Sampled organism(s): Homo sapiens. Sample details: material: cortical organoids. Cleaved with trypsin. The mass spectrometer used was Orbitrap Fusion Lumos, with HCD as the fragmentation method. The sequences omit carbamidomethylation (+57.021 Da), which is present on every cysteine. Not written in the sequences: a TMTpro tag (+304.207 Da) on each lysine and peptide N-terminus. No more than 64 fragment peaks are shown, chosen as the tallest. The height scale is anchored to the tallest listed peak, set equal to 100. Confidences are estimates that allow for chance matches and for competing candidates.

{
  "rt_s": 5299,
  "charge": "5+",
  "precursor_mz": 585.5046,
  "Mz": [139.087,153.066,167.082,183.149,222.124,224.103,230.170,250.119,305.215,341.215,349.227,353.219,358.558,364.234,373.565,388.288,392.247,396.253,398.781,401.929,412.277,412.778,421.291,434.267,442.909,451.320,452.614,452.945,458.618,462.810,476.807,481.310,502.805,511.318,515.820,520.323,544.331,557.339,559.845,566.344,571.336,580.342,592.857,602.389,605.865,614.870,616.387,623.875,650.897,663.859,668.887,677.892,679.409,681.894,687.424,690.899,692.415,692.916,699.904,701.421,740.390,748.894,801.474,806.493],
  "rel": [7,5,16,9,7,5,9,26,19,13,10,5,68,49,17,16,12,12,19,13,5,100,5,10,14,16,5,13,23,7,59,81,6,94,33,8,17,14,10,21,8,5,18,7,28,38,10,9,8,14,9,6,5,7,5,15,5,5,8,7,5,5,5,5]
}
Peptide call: SKQS(+79.97)PIST(+79.97)PTS(+79.97)PGSLRK
How sure: 85%
Lower-ranked matches: SKQS(+79.97)PIS(+79.97)TPTS(+79.97)PGSLRK [10%]
Positional isomers that this scan does not fully resolve.
PTMs: phosphorylation on S4, phosphorylation on T8 and phosphorylation on S11
Molecular formula: C99[13C]21H209N26[15N]6O44P3
Monoisotopic mass: 2922.4840 Da
Precursor error: +0.9 ppm
From protein: Neuronal migration protein doublecortin (DCX, O43602)
Residues: 329-345
Species: Homo sapiens
Residues whose order the peaks leave open: S4-T8, P9-S11, P12-R16
Interpreted peaks, taking the likeliest candidate: 305.215 (whole tag), 392.247 (b1), 412.778 (b2^2), 442.909 (y9^3), 451.320 (y1), 476.807 (b3^2), 481.310 (y6^2), 511.318 (b4-98^2), 515.820 (y7-98^2), 559.845 (b5-98^2), 566.344 (y8-98^2), 614.870 (y9-98^2), 616.387 (b6-98^2), 663.859 (y9^2), 748.894 (y11-98^2)